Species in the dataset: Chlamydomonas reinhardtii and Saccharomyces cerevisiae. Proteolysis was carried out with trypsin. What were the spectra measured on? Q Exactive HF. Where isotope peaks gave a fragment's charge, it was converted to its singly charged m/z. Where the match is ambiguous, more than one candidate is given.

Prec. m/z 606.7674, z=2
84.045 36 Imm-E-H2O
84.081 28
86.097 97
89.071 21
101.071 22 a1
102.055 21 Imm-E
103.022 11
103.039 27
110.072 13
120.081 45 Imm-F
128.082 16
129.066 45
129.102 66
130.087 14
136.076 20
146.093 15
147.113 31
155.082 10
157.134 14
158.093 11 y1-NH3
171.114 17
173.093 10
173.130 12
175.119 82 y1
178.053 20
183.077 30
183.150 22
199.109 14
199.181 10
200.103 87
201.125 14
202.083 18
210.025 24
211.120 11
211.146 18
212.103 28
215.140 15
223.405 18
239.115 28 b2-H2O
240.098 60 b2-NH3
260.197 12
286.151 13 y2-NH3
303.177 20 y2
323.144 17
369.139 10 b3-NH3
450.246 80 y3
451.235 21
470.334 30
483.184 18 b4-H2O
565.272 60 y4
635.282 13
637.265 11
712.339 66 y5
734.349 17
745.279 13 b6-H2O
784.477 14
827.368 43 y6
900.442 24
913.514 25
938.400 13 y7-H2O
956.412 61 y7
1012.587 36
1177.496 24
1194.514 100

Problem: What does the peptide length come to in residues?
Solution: Number of residues: 9.

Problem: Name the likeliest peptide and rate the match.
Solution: QQEDFDFQR (0.99)

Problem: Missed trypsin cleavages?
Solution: None were missed.

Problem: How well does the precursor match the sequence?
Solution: Error -0.4 ppm vs. calculated m/z 606.7676.

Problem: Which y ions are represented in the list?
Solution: y1, y2, y3, y4, y5, y6 and y7.

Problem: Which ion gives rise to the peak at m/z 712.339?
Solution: Ion: y5. m/z: 712.339. Corresponds to the last 5 residues (FDFQR), charge 1+.